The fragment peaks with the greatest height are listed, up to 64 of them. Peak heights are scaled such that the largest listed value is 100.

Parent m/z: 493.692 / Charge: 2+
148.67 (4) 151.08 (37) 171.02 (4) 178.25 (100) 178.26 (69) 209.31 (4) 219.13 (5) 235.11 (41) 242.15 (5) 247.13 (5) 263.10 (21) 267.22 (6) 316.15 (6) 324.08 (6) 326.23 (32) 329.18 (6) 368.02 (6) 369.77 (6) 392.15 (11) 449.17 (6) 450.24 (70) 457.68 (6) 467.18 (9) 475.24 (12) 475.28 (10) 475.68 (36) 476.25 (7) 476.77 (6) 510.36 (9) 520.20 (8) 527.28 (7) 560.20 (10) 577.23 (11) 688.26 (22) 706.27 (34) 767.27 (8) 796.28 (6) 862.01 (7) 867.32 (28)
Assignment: DFEQEM(ox)AT
Estimated probability: 99%
Next best: none
Modifications: oxidation on M6
Formula: C40H59N9O18S
Monoisotopic mass: 985.3699 Da
Backbone bonds with an ion: 5 of 7
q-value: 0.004
Precursor neutral mass: 985.369 Da
Residues the ladder does not order: D1-F2, E5-M6
Fragment matches:
148.67 (4)[n/a] 151.08 (37)[n/a] 171.02 (4)[n/a] 178.25 (100)[n/a] 178.26 (69)[n/a] 209.31 (4)[n/a] 219.13 (5)[n/a] 235.11 (41)[a2] 242.15 (5)[n/a] 247.13 (5)[n/a] 263.10 (21)[b2] 267.22 (6)[n/a] 316.15 (6)[n/a] 324.08 (6)[n/a] 326.23 (32)[n/a] 329.18 (6)[n/a] 368.02 (6)[n/a] 369.77 (6)[n/a] 392.15 (11)[b3] 449.17 (6)[y4-H2O] 450.24 (70)[n/a] 457.68 (6)[n/a] 467.18 (9)[y4] 475.24 (12)[n/a] 475.28 (10)[n/a] 475.68 (36)[n/a] 476.25 (7)[n/a] 476.77 (6)[n/a] 510.36 (9)[n/a] 520.20 (8)[b4] 527.28 (7)[n/a] 560.20 (10)[n/a] 577.23 (11)[y5-H2O] 688.26 (22)[n/a] 706.27 (34)[y6-H2O] 767.27 (8)[n/a] 796.28 (6)[b6] 862.01 (7)[n/a] 867.32 (28)[b7]

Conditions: Source species: Homo sapiens. Recorded for this sample: material: brain tumor tissue; clinical group: medulloblastoma; extract: HLA class I immunoprecipitation (W6/32). No protease digestion was performed before the peptides were measured. The fragmentation method was CID, and the measurements were made on Orbitrap Fusion Lumos.